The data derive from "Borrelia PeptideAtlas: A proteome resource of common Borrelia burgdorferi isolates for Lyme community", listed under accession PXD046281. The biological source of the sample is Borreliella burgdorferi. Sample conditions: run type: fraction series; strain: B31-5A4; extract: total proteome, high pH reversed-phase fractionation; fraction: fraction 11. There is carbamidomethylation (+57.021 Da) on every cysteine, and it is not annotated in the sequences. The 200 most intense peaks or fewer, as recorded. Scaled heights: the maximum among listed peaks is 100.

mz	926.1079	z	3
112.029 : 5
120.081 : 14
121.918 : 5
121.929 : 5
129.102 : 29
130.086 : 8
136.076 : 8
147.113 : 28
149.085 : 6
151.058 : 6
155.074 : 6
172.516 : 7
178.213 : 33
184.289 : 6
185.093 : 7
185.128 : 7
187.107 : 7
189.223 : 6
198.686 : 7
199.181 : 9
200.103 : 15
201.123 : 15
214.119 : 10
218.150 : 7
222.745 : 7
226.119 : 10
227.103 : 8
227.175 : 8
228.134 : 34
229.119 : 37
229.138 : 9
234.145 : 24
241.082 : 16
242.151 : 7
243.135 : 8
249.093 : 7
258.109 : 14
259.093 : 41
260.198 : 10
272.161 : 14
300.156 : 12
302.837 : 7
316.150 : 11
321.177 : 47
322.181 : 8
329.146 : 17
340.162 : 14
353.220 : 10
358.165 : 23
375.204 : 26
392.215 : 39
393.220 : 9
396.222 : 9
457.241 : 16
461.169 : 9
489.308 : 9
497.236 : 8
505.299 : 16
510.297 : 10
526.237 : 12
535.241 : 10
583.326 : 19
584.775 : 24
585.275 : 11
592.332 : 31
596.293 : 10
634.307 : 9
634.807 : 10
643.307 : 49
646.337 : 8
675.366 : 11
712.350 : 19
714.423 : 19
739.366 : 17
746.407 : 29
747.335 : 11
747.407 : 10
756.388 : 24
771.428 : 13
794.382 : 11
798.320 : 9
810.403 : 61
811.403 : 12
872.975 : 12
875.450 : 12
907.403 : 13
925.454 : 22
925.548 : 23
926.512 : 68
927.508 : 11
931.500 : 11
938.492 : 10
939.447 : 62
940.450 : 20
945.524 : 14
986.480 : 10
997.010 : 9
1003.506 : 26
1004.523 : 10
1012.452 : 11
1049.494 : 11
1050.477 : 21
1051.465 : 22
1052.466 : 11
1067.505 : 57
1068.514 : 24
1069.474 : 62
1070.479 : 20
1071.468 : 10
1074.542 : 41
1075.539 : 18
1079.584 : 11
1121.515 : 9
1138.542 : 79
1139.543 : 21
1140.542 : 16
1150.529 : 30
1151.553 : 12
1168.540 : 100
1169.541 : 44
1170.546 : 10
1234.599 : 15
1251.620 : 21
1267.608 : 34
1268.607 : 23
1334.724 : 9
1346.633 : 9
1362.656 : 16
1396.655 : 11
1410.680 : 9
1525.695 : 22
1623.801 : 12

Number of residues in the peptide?
It contains 26 residues.

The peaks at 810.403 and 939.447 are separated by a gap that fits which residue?
A gap of 129.044 fits glutamate (E), residue mass 129.043.

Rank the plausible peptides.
{"LGTVM(+15.99)FEMSGVVEELAQEAM(+15.99)SLASSK": "90%", "LGTVMFEM(+15.99)SGVVEELAQEAM(+15.99)SLASSK": "5%"}
The doubt is over which residue is modified.

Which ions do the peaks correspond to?
147.113 y1, 234.145 y2, 321.177 y3, 392.215 y4, 505.299 y5, 592.332 y6, 739.366 y7, 810.403 y8, 939.447 y9, 1067.505 y10, 1138.542 y11, 1251.620 y12, 272.161 b3, 794.382 b7, 1012.452 b9, 1069.474 b10, 1168.540 b11, 1267.608 b12, 1396.655 b13, 1525.695 b14, 129.102 y1-H2O, 130.086 y1-NH3, 675.366 y7-CH4SO, 746.407 y8-CH4SO, 875.450 y9-CH4SO, 1003.506 y10-CH4SO, 1049.494 y10-H2O, 1050.477 y10-NH3, 1074.542 y11-CH4SO, 1121.515 y11-NH3, 1234.599 y12-NH3, 1362.656 y13-H2O, 353.220 b4-H2O, 907.403 b8-H2O, 1051.465 b10-H2O, 1150.529 b11-H2O, 1140.542 a11, 185.128 int. LA, 200.103 int. AQ, 201.123 int. TV, 229.119 int. VE, 241.082 int. EE-H2O, 243.135 int. EL, 258.109 int. QE, 259.093 int. EE, 329.146 int. AQE, 358.165 int. VEE, 120.081 imm F, 322.181 y3 M+1, 393.220 y4 M+1, 747.407 y8-CH4SO M+1, 811.403 y8 M+1, 940.450 y9 M+1, 1004.523 y10-CH4SO M+1, 1052.466 b10-H2O M+1, 1068.514 y10 M+1, 1070.479 b10 M+1, 1071.468 b10 M+2, 1075.539 y11-CH4SO M+1, 1139.543 y11 M+1, 1169.541 b11 M+1, 1170.546 b11 M+2, 1268.607 b12 M+1